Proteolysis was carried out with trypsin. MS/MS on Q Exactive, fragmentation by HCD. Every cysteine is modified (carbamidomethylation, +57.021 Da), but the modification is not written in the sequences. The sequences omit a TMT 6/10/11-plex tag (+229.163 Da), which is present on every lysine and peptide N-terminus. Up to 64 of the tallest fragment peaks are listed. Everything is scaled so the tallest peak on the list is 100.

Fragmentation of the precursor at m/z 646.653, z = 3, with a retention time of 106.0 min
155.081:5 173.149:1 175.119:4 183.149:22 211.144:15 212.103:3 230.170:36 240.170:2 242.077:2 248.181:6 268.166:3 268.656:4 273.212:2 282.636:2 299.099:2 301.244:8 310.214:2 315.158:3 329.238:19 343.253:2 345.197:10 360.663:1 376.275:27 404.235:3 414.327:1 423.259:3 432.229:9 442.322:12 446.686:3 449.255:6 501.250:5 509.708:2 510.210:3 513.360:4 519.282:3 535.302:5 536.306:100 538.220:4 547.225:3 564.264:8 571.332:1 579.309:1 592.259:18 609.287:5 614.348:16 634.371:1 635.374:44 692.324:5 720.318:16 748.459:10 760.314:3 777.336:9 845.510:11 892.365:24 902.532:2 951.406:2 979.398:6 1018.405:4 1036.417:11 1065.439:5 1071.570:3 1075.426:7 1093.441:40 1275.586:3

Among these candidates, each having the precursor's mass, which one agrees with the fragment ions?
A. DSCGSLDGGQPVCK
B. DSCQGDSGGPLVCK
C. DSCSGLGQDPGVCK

The peptide is DSCQGDSGGPLVCK (B). Match counts for b and y ions: 7 for A, 17 for B and 7 for C.

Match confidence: 0.99
Matched peaks: 376.275 y1, 536.306 y2, 268.656 y2++, 635.374 y3, 748.459 y4, 845.510 y5, 423.259 y5++, 902.532 y6, 345.197 b1, 432.229 b2, 592.259 b3, 720.318 b4, 777.336 b5, 892.365 b6, 979.398 b7, 1036.417 b8, 1093.441 b9, 519.282 y2-NH3, 760.314 b5-NH3, 1018.405 b8-H2O, 1075.426 b9-H2O, 404.235 a2, 564.264 a3, 692.324 a4, 951.406 a7, 1065.439 a9, 155.081 GP internal, 183.149 PL-CO internal, 211.144 PL internal, 212.103 GGP internal, 268.166 GPL internal, 310.214 PLV internal, 230.170 tag ion